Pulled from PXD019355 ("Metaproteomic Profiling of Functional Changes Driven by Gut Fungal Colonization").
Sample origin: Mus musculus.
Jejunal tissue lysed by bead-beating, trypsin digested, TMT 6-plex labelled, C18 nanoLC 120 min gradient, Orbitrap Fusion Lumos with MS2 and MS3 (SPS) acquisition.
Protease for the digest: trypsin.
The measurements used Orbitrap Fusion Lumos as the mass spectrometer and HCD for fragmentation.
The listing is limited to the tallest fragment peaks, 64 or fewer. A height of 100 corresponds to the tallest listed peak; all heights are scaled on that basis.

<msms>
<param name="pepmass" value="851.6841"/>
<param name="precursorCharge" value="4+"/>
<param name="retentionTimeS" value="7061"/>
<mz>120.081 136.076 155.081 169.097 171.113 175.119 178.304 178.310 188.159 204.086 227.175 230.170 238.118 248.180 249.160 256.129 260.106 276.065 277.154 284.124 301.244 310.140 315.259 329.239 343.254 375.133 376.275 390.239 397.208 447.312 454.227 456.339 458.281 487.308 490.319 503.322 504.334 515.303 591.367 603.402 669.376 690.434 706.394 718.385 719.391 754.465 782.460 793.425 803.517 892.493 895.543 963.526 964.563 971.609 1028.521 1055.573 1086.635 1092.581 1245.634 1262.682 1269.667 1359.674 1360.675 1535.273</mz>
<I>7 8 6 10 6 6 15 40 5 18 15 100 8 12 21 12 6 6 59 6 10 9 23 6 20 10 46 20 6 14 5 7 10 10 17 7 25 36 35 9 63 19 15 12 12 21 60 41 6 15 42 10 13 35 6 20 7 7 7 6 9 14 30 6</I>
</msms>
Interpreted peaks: 376.275 is y1 +K(tmt), 447.312 is y2 +A, 504.334 is y3 +G, 591.367 is y4 +S, 706.394 is y5 +D, 793.425 is y6 +S, 892.493 is y7 +V, 963.526 is y8 +A, 1092.581 is y9 +E, 1262.682 is y11 +GL, 329.239 is b1 +(tmt)-V, 515.303 is b3 +GE, 669.376 is b5 +PG, 782.460 is b6 +I, 895.543 is b7 +L, 1055.573 is b8 +C(cam), 1269.667 is b10 +VD, 301.244 is a1, 487.308 is a3, 754.465 is a6, 155.081 is int(PG), 171.113 is int(GI), 227.175 is int(IL), 238.118 is int(PGT-H2O), 256.129 is int(PGT), 260.106 is int(C(cam)V), 276.065 is int(DC(cam)), 284.124 is int(GEP), 375.133 is int(C(cam)VD), 397.208 is int(EPGI), 230.170 is tag ion
Suggested sequence: (tmt)-VGEPGILC(cam)VDC(cam)SEAGPGTLGLEAVSDSGAK(tmt) - high, 99%
Mods: a TMT 6/10/11-plex tag on the N-terminus, carbamidomethylation on C8, carbamidomethylation on C11 and a TMT 6/10/11-plex tag on K30 | Error: +0.6 ppm | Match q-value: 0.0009 | Protein's organism: Mus musculus | Neutral mass: 3402.707 Da | Residues whose order the peaks leave open: G2-E3, P4-G5, V9-D10, C11-L19, G20-L21